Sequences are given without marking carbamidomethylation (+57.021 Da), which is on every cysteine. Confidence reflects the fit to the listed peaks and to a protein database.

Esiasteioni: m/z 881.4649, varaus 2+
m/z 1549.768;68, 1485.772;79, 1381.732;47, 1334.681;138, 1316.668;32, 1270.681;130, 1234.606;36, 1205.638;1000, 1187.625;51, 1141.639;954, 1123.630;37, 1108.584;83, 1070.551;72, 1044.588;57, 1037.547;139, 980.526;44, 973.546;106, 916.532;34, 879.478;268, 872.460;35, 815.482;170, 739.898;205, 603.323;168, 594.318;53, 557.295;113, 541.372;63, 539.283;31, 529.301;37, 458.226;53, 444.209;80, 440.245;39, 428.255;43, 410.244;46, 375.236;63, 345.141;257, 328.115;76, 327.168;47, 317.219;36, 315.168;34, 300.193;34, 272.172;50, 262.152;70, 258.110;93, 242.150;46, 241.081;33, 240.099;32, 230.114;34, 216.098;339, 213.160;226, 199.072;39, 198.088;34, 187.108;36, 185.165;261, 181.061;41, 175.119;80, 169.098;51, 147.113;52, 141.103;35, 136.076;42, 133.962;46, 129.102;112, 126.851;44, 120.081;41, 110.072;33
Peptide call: IVSQEPAGTPM(ox)FLLSR
P(correct): 0.99
Mods: oxidation on M11
Theoretical neutral mass: 1760.9131 Da
Precursor mass error: +1.2 ppm
Backbone bonds with an ion: 11 of 15
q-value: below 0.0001
Precursor neutral mass: 1760.915 Da
Order not fixed by the main ion series: I1-V2, P10-L13
Ion assignments:
m/z 1549.768;68 (y14), 1485.772;79 (y14-64), 1381.732;47 (?), 1334.681;138 (y12), 1316.668;32 (y12-18), 1270.681;130 (y12-64), 1234.606;36 (?), 1205.638;1000 (y11), 1187.625;51 (y11-18), 1141.639;954 (y11-64), 1123.630;37 (?), 1108.584;83 (y10), 1070.551;72 (?), 1044.588;57 (y10-64), 1037.547;139 (y9), 980.526;44 (y8), 973.546;106 (y9-64), 916.532;34 (y8-64), 879.478;268 (y7), 872.460;35 (parent-18(2+)), 815.482;170 (y7-64), 739.898;205 (?), 603.323;168 (y11(2+)), 594.318;53 (y11-18(2+)), 557.295;113 (b5), 541.372;63 (?), 539.283;31 (b5-18), 529.301;37 (a5), 458.226;53 (?), 444.209;80 (int. VSQE), 440.245;39 (?), 428.255;43 (b4), 410.244;46 (b4-18), 375.236;63 (y3), 345.141;257 (int. SQE), 328.115;76 (?), 327.168;47 (int. PAGT), 317.219;36 (?), 315.168;34 (int. VSQ), 300.193;34 (b3), 272.172;50 (?), 262.152;70 (y2), 258.110;93 (int. QE), 242.150;46 (?), 241.081;33 (?), 240.099;32 (int. QE-18), 230.114;34 (int. AGT), 216.098;339 (int. SQ), 213.160;226 (b2), 199.072;39 (?), 198.088;34 (int. SQ-18), 187.108;36 (int. VS), 185.165;261 (a2), 181.061;41 (?), 175.119;80 (y1), 169.098;51 (int. PA), 147.113;52 (?), 141.103;35 (int. PA-28), 136.076;42 (?), 133.962;46 (?), 129.102;112 (?), 126.851;44 (?), 120.081;41 (imm F), 110.072;33 (?)

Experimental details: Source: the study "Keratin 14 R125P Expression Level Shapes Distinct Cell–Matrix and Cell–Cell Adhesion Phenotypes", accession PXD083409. The sample was sourced from Homo sapiens. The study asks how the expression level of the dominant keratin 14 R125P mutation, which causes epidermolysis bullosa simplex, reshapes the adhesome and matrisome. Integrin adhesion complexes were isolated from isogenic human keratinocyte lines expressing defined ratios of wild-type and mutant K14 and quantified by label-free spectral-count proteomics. Experimental condition: material: integrin adhesion complexes from keratinocytes; time: 72 h culture; extract: DTBP-crosslinked integrin adhesion complex isolation, in-gel trypsin digestion. Enzyme used for proteolysis: trypsin. Instrument: Q Exactive HF.